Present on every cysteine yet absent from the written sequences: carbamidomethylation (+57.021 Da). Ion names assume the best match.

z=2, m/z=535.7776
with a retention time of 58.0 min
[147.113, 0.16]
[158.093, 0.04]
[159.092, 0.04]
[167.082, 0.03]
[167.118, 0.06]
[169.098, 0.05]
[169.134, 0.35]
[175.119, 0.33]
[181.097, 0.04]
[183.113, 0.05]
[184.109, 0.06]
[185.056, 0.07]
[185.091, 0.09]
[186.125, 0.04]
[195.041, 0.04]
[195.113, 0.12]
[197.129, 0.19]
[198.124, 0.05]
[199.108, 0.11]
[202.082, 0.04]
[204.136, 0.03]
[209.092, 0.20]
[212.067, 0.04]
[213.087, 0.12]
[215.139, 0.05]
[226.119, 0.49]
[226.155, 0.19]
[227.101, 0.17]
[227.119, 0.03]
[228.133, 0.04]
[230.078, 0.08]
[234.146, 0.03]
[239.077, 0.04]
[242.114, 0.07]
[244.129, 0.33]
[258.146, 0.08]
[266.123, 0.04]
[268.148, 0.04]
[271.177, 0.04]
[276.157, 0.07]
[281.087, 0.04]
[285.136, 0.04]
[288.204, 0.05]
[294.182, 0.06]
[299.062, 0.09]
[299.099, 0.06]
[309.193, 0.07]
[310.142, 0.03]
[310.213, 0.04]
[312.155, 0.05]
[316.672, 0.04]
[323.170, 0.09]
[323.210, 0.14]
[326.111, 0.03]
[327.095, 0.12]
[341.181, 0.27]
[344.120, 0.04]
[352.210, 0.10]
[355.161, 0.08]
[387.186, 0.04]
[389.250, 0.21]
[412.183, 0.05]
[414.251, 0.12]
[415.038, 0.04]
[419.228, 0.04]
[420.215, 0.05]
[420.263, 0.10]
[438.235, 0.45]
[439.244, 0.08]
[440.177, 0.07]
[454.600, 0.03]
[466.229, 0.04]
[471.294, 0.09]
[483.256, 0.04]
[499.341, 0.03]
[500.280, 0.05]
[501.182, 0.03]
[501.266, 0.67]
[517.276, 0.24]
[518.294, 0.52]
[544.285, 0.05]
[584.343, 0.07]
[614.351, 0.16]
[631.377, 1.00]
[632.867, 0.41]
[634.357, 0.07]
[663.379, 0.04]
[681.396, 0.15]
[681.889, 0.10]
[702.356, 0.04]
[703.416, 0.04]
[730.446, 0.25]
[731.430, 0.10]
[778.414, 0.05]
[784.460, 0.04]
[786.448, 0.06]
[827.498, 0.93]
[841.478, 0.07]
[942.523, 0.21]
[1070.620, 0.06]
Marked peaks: 501.266 is y4; 147.113 is y1; 614.351 is y5; 327.095 is b4-17; 230.078 is b2; 258.146 is y2-18; 841.478 is y8; 440.177 is b5-17; 276.157 is y2; 212.067 is b2-18; 202.082 is a2; 784.460 is y7; 387.186 is y3-17; 344.120 is b4; 483.256 is y4-18; 326.111 is b4-18
Top candidate: DNGGLIPQEK
Assignment confidence: fairly high, 90%
Mods: none
Formula: C45H75N13O17
Calculated mass: 1069.5404 Da
Explained intensity: 14%
Backbone bonds with an ion: 7 of 9
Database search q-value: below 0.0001
Protein match: Cytochrome P450 1A2 (Cyp1a2, P04799)
Species: Rattus norvegicus
Likely co-fragmented peptide: KDPPPKDPVIETIR (3+, m/z 535.64): 175.119 is y1; 244.129 is b2; 288.204 is y2; 341.181 is b3; 389.250 is y3; 438.235 is b4; 518.294 is y4; 631.377 is y5; 663.379 is b6; 730.446 is y6; 778.414 is b7; 827.498 is y7; 942.523 is y8; 1070.620 is y9

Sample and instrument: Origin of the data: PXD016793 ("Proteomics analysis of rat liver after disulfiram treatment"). The biological source of the sample is Rattus norvegicus. Conditions of this sample: strain: Sprague-Dawley; material: liver; treatment: disulfiram; dose: 100 mg/kg body weight; medium: standard diet; time: 12 weeks. Enzymatic digestion was performed using trypsin. Spectra were acquired by HCD fragmentation; the instrument was Q Exactive.